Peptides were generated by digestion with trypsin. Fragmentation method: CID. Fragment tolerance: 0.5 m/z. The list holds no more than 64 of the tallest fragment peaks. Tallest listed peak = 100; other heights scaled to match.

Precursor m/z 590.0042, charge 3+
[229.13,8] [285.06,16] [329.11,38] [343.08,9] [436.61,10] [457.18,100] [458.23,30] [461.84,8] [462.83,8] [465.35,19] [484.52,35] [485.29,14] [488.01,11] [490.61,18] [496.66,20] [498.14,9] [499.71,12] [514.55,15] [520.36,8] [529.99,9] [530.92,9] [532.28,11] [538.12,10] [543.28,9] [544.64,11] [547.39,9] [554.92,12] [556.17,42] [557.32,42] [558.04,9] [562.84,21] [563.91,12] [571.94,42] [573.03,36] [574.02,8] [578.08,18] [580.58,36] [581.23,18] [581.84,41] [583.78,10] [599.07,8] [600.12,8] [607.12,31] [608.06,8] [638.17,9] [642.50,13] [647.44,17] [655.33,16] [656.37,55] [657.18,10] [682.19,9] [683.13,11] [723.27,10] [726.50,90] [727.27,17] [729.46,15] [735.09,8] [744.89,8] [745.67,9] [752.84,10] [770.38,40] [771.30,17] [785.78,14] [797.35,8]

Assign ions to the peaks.
457.18 y4 | 656.37 b13++ or y13++ | 556.17 y5 | 770.38 y7 | 329.11 a3 | 607.12 b12++ | 771.30 y7 isotope | 655.33 y6 | 729.46 b7 | 499.71 b10++ | 343.08 y3-NH3 | 520.36 y10++ | 797.35 b16++ | 461.84 y9-H2O++

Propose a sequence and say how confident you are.
VKETTGIVGLDVVPNAR
Confidence: 99%
Other contenders: none

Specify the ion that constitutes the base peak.
Identity of m/z 457.18: y4 - the last 4 residues (PNAR), charge 1+.

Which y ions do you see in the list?
y4, y5, y6, y7 and y10.

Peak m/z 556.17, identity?
What appears at m/z 556.17 is y5, namely the last 5 residues (VPNAR), charge 1+.